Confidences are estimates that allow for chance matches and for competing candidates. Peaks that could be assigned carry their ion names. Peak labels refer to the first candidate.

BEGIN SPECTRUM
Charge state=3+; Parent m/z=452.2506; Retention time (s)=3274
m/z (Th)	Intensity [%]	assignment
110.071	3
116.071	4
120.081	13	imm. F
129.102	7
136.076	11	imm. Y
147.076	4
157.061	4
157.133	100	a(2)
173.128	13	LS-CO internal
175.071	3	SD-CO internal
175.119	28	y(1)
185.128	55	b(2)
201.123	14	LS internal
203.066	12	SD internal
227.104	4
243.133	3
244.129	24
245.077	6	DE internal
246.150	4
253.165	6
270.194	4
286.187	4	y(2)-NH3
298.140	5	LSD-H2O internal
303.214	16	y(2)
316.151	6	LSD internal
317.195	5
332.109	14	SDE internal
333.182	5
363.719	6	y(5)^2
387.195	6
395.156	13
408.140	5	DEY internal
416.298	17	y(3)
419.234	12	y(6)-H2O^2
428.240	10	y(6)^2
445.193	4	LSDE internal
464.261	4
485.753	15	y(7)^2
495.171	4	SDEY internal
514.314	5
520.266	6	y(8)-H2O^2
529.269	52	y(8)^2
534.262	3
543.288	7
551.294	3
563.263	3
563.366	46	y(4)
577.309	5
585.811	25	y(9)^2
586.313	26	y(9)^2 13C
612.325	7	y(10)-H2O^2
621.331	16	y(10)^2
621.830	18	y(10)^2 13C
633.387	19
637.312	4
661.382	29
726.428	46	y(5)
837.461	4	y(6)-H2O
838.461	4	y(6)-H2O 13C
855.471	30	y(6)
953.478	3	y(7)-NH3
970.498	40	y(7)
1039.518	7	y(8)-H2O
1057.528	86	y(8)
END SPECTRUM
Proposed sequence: IALSDEYFIKR
ID confidence: very strong
Precursor error: +0.5 ppm
Cleavages seen: 10 of 10
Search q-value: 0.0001
Measured neutral mass: 1353.730 Da

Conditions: Digested with trypsin. Data were collected with HCD fragmentation on LTQ Orbitrap.